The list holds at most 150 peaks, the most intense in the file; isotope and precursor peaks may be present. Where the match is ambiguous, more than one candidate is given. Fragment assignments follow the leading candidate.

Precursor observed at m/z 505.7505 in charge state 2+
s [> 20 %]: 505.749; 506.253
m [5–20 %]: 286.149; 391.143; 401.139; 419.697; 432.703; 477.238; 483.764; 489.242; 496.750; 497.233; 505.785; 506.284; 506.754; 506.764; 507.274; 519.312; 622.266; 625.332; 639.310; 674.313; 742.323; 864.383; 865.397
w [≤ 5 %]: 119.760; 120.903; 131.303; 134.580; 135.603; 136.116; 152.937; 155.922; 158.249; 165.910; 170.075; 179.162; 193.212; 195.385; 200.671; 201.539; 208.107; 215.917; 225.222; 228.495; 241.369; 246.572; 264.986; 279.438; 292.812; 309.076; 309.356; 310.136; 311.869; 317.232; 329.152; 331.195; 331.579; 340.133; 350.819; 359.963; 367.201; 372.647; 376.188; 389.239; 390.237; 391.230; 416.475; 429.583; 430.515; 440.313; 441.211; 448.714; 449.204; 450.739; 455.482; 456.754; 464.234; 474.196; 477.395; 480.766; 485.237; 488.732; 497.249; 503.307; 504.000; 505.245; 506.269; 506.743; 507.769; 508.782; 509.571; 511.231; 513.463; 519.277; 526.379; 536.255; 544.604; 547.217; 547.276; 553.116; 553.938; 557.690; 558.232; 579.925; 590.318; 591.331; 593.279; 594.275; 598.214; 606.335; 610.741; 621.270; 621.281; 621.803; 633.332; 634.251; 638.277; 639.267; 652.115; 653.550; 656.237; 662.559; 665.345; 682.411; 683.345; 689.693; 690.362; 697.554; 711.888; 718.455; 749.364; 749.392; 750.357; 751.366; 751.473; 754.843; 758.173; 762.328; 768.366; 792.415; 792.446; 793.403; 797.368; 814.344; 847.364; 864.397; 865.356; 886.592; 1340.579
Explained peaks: y3 at 390.237; y4 at 519.277; y6 at 797.368; y7^2 at 477.238; b3 at 329.152; b5 at 621.270; b6 at 749.364; b7 at 864.383; b7^2 at 432.703; b7-17 at 847.364; parent-18^2 at 496.750; parent-17^2 at 497.233; parent^2 at 505.749; parent-18^2 M+1 at 497.249; parent^2 M+1 at 506.253
Proposed sequence: GRDYEKDK [0.60]; or something else [0.40]

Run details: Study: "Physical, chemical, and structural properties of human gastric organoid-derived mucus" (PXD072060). Species listed for the study: Homo sapiens and Sus scrofa domesticus. Sample conditions: material: bioengineered gastric mucus (organoid air-liquid interface monolayer); strain: gastric organoid. The protease here was trypsin. Note that the instrument was Bruker Daltonics timsTOF series.